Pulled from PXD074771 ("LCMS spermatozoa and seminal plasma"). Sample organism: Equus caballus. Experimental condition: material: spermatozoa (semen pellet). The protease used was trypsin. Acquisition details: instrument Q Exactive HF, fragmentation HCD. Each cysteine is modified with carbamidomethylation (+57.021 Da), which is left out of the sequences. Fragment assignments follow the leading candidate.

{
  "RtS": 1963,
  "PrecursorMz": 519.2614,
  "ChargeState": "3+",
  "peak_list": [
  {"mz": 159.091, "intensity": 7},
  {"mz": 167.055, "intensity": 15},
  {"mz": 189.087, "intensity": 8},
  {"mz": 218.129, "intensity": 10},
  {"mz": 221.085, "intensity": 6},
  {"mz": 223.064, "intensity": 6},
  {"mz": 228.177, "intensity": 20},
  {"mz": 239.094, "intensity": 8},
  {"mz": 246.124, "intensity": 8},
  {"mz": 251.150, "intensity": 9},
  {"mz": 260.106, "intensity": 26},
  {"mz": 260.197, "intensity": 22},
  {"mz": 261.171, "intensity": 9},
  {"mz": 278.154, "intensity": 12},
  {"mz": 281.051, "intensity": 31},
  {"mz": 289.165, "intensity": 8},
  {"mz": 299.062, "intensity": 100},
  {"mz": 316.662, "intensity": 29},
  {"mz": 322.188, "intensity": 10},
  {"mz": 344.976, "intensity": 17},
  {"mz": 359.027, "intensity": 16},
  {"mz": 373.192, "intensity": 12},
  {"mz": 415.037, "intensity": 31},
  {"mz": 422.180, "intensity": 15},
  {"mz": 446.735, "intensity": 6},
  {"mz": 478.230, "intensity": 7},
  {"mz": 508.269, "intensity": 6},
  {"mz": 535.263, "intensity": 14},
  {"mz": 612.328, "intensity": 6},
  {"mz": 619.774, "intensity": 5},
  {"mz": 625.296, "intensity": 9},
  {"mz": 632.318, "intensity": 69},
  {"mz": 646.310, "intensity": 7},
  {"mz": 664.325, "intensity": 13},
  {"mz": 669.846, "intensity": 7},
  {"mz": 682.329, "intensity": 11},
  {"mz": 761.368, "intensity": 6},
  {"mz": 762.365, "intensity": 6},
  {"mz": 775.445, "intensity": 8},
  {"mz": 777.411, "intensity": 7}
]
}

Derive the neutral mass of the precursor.
The neutral mass is 1554.762 Da, from (m/z − 1.00728) × 3.

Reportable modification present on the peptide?
None.

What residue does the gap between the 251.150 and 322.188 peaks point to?
Difference 71.038, in line with alanine (A) (residue mass 71.037).

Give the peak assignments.
m/z 159.09: imm W
m/z 251.15: b2
m/z 316.66: y5²⁺
m/z 322.19: b3
m/z 422.18: y3
m/z 508.27: b4
m/z 535.26: y4
m/z 632.32: y5
m/z 664.33: b6-H2O
m/z 682.33: b6
m/z 761.37: y6
m/z 777.41: b7-H2O

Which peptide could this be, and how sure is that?
1) LHAWSSLEPLCSR (high)

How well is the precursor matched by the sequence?
The m/z should be 519.2610 in theory, so the error is +0.7 ppm.

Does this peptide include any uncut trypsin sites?
No.